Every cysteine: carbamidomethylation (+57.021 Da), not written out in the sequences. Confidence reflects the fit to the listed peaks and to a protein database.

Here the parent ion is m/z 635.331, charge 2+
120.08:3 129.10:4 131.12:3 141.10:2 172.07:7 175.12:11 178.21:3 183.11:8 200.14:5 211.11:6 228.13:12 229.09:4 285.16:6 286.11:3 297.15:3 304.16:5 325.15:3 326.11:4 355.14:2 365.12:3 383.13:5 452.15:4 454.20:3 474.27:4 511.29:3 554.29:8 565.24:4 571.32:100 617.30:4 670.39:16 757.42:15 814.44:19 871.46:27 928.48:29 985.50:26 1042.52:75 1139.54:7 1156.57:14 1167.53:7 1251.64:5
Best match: INGGGGGSVPGIER
Conf.: 99%
Modifications: none; Chemical formula: C52H88N18O19; Calculated monoisotopic mass: 1268.6473 Da
What each peak is: 172.07 is int(NG), 175.12 is y1, 200.14 is a2, 211.11 is b2-NH3, 228.13 is b2, 229.09 is int(NGG), 285.16 is b3, 286.11 is int(NGGG), 304.16 is y2, 325.15 is b4-NH3, 474.27 is y4, 554.29 is y5-NH3, 571.32 is y5, 670.39 is y6, 757.42 is y7, 814.44 is y8, 871.46 is y9, 928.48 is y10, 985.50 is y11, 1042.52 is y12, 1139.54 is y13-NH3, 1156.57 is y13

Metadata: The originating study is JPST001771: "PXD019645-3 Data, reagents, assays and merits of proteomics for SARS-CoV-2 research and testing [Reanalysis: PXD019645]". Sample conditions: material: cells. Digestion was done with trypsin. MS instrument: Orbitrap Fusion Lumos.